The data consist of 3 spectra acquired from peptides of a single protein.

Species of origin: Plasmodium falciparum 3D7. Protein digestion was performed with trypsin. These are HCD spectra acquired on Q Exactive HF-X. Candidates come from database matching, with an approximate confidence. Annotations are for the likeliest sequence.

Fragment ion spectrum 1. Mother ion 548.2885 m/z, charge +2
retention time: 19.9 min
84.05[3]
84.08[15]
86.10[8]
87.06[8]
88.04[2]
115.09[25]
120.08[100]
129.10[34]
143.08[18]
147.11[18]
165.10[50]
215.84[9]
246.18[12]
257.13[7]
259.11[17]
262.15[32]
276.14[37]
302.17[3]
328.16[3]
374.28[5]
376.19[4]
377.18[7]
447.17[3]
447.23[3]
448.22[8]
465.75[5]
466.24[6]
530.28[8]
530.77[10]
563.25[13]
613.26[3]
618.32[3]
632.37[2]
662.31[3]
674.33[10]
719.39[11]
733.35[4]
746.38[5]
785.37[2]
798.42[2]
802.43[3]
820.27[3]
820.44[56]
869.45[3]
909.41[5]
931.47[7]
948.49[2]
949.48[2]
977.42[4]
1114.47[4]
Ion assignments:
* 84.05 = immonium E-H2O
* 84.08 = immonium K-NH3
* 120.08 = immonium F
* 129.10 = y1-H2O
* 147.11 = y1
* 246.18 = y2
* 259.11 = b2-NH3
* 276.14 = b2
* 374.28 = y3
* 377.18 = b3
* 447.17 = int TSEE
* 465.75 = y8-H2O^2+
* 466.24 = y8-NH3^2+
* 632.37 = y5
* 719.39 = y6
* 802.43 = y7-H2O
* 820.44 = y7
* 948.49 = y8
What it could be: {"FQTSEEKVK": "confident, 99%"}

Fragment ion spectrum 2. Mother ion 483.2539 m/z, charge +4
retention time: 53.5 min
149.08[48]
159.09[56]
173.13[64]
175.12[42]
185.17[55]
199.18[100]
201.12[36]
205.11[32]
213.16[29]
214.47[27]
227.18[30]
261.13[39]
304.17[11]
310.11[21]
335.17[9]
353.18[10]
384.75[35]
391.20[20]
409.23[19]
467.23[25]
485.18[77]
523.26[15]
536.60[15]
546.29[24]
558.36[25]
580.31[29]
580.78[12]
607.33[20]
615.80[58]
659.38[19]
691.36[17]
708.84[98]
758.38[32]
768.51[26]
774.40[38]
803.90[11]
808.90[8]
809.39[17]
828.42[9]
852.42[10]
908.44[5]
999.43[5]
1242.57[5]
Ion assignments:
* 159.09 = immonium W
* 175.12 = y1
* 199.18 = a2
* 227.18 = b2
* 304.17 = y4^2+
* 523.26 = y8^2+
* 607.33 = y4
* 615.80 = y10^2+
* 708.84 = y11^2+
* 758.38 = y12^2+
* 808.90 = y13^2+
* 809.39 = y6
* 852.42 = y14^2+
What it could be: {"ILSTVWANHVSDEFRR": "confident, 99%"}

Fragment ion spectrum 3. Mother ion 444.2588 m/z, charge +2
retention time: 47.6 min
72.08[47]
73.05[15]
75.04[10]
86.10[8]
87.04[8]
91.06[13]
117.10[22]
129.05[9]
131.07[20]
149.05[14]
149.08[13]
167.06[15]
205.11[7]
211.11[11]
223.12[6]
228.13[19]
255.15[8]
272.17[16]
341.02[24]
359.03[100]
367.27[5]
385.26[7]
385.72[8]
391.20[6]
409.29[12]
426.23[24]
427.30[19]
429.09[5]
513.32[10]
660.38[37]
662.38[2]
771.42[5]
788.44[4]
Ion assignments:
* 72.08 = immonium V
* 86.10 = immonium L/I
* 211.11 = b2-NH3
* 228.13 = b2
* 255.15 = y2-NH3
* 272.17 = y2
* 385.26 = y3
* 513.32 = y4
* 660.38 = y5
* 771.42 = y6-NH3
* 788.44 = y6
What it could be: {"VQFQIPR": "confident, 99%"}

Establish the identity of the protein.
60S ribosomal protein L3 (PF3D7_1027800, Q8IJC6).

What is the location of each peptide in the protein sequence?
ILSTVWANHVSDEFRR (101-116), VQFQIPR (257-263), FQTSEEKVK (367-375).

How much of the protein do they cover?
32 of the 386 residues, or 8%.